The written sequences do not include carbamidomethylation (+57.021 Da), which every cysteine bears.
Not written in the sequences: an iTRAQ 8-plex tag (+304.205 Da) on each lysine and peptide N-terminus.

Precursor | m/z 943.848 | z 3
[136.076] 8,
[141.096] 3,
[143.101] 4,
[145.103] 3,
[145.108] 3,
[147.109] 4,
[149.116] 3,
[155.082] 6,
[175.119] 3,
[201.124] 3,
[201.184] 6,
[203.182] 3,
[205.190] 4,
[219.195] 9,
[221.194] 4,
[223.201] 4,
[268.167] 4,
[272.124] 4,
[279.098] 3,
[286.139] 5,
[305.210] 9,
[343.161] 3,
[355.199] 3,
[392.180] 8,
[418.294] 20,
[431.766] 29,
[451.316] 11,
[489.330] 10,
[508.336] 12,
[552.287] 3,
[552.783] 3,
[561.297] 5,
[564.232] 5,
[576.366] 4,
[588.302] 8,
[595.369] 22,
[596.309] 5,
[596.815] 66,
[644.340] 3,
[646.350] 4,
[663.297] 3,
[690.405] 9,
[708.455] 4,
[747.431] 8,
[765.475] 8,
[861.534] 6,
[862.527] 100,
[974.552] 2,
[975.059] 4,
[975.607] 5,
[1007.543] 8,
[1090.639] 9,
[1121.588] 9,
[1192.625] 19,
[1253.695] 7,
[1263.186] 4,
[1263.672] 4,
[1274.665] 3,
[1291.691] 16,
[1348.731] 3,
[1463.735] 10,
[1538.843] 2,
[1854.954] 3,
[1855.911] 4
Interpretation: IASNGPYNAVGDLYN[+0.9840]IPGLSGK (99%)
Chemical formula: C113[13C]14H201N31[15N]2O39
Calculated mass: 2828.5170 Da
Intensity explained: 68%
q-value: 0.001
Protein's organism: Phaeodactylum tricornutum
Residues the ladder does not order: P6-Y7
Peak annotations: 862.527 y6, 431.766 y6++, 595.369 y3, 418.294 b1, 1192.625 b9, 1291.691 b10, 508.336 y2, 451.316 y1, 489.330 b2, 1463.735 b12, 305.210 tag ion, 1090.639 y8, 1121.588 b8, 690.405 b4, 765.475 y5, 392.180 int(DLY), 1007.543 b7, 136.076 Y immonium, 747.431 b5, 1253.695 y9, 155.082 int(GP), 975.607 y7, 286.139 int(GDL), 268.167 int(IPG), 272.124 int(VGD), 708.455 y4, 576.366 b3, 343.161 int(AVGD), 279.098 int(YN[+0.9840]), 201.124 int(LS), 1348.731 b11, 1274.665 b10-NH3, 355.199 int(PGLS), 1538.843 y12

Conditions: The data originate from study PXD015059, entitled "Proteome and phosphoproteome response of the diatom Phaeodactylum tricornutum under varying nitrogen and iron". Species sampled: Phaeodactylum tricornutum. The sample: material: cells. Digestion: trypsin. Instrument | LTQ Orbitrap Velos.